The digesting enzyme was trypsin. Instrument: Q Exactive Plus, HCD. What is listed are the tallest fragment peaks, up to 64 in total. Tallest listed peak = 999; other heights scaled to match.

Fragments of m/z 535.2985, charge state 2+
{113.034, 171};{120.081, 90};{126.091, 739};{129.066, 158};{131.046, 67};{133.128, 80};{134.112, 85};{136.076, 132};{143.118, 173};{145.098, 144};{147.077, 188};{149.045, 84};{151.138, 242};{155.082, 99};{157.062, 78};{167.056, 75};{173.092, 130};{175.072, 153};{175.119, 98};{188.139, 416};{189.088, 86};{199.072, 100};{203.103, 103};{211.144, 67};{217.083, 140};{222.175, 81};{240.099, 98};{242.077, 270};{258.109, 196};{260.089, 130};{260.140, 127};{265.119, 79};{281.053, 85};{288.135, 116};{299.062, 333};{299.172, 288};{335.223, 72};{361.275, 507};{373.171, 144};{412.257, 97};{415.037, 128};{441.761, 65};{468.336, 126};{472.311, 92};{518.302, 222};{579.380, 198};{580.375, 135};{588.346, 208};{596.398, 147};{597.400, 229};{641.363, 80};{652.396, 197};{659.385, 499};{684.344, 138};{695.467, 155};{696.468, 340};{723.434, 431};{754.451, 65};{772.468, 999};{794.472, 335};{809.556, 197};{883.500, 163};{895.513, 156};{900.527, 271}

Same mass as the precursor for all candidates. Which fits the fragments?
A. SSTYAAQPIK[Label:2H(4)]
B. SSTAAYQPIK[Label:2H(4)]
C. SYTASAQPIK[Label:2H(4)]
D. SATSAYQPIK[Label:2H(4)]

Best fit: B
Matched b and y fragment ions: 5 for A, 7 for B, 2 for C and 4 for D.

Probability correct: 0.99
Assignments: 151.138 y1, 361.275 y3, 652.396 y5, 723.434 y6, 794.472 y7, 895.513 y8, 175.072 b2, 133.128 y1-H2O, 134.112 y1-NH3, 472.311 y4-NH3, 157.062 b2-H2O, 258.109 b3-H2O, 147.077 a2, 136.076 Imm-Y